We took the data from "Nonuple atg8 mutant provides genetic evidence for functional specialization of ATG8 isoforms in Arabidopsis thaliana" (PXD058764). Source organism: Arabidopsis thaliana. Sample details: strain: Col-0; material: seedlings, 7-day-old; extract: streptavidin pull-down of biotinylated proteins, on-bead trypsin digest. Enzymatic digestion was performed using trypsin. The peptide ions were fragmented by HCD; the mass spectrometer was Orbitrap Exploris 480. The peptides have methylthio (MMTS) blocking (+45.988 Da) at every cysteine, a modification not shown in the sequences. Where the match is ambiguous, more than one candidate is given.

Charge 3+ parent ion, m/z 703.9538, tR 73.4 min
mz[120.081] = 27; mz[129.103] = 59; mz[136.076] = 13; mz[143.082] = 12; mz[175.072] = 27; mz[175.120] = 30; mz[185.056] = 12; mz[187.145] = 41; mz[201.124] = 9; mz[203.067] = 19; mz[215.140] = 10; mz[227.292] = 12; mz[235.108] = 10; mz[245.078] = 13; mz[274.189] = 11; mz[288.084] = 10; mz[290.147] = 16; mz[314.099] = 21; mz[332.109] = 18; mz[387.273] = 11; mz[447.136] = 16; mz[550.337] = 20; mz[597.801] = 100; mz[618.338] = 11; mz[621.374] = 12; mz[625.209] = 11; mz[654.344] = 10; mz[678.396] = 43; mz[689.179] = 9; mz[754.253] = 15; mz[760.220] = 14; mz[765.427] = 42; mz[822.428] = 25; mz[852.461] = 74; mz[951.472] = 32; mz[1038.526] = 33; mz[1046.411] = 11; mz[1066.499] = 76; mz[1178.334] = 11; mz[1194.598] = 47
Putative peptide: DSEDFSDEM[Oxidation]GESSGAYIVR
Confidence: confident, 99%
PTMs: oxidation on M9; Calculated monoisotopic mass: 2108.8481 Da; Explained intensity: 46%; Bonds covered: 12 of 18; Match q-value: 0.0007; Protein: Sucrose-phosphate synthase 1 (SPS1, Q94BT0); Protein positions: 242-260; Order taken from the database: D1-S2, F5-M9, G10-E11
Peak annotations: 175.120 -> y1; 274.189 -> y2; 387.273 -> y3; 550.337 -> y4; 621.374 -> y5; 678.396 -> y6; 765.427 -> y7; 852.461 -> y8; 1038.526 -> y10; 203.067 -> b2; 332.109 -> b3; 447.136 -> b4; 185.056 -> b2-H2O; 314.099 -> b3-H2O; 175.072 -> a2; 235.108 -> internal FS; 245.078 -> internal ED; 120.081 -> Imm-F; 136.076 -> Imm-Y